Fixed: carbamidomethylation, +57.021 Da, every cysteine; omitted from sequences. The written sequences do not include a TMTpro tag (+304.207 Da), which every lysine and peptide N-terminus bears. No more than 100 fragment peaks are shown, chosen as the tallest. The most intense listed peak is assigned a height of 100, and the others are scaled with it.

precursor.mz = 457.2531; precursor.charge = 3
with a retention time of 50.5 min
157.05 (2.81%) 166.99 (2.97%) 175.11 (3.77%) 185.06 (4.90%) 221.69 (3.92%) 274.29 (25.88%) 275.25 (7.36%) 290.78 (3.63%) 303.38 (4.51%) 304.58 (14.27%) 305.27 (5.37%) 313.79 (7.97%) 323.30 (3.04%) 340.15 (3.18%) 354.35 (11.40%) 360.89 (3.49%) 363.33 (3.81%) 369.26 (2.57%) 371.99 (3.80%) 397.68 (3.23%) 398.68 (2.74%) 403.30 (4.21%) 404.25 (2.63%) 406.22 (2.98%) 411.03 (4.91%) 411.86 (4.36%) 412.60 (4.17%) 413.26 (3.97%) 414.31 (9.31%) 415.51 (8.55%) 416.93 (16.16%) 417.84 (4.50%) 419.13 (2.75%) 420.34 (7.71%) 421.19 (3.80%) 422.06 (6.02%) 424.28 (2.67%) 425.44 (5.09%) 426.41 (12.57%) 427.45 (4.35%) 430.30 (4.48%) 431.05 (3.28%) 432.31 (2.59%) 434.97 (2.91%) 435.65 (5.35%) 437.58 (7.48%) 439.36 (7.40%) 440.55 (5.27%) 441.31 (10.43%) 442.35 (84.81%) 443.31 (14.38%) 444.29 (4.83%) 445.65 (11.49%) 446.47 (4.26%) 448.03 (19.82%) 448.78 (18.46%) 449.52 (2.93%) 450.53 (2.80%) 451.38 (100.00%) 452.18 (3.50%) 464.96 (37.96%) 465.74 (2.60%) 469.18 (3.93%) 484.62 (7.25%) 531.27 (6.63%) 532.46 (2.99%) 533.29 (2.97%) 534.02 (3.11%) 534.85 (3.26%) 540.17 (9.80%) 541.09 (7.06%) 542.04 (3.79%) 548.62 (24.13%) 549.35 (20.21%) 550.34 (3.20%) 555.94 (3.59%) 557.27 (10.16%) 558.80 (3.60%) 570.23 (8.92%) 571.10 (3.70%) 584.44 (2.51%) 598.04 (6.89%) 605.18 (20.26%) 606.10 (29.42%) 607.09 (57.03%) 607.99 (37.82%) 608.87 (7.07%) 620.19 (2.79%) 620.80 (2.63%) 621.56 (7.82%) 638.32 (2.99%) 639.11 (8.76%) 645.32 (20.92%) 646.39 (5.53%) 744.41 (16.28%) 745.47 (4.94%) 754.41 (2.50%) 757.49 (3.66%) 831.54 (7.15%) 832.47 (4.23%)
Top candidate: HPSVNQEVR
P(correct): 99%
PTMs: only the fixed ones | Formula: C52[13C]7H97N17[15N]2O18 | Error: -4.4 ppm | Bonds covered: 8 of 8 | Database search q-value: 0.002 | Organism: Homo sapiens
Labelled peaks:
175.11: y_1 +R
274.29: y_2 +V
403.30: y_3 +E
531.27: y_4 +Q
645.32: y_5 +N
744.41: y_6 +V
831.54: y_7 +S
464.96: y_8²⁺ +P
442.35: b_1 +H
548.62: b_7²⁺
354.35: b_4-H2O²⁺
414.31: a_1
540.17: b_7-H2O²⁺ or b_7-NH3²⁺
451.38: parent-H2O³⁺
443.31: b_1 iso1
532.46: y_4 iso1
646.39: y_5 iso1
745.47: y_6 iso1
832.47: y_7 iso1

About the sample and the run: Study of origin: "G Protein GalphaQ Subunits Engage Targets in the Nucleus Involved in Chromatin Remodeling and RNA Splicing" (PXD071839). The sample was sourced from Homo sapiens. Proximity labeling screen to identify signaling partners of the G protein alpha subunit Galphaq in HEK293A cells using TurboID fused to wild-type or constitutively active (Q209L) Galphaq, with a plasma membrane-targeted TurboID-CaaX as a non-specific control, each in triplicate. Biotinylated proteins were captured by streptavidin and quantified by TMT10plex multiplexed LC-MS/MS. The sample: strain: HEK293A; material: cells; extract: streptavidin pulldown of biotinylated proteins; multiplexed conditions: Galphaq(Q209L)-TurboID, Galphaq(wild type)-TurboID, TurboID-CaaX control. The peptides result from digestion with trypsin. Instrument used: Orbitrap Fusion. Fragmentation used: CID. Expect fragment mass errors of up to 0.5 m/z.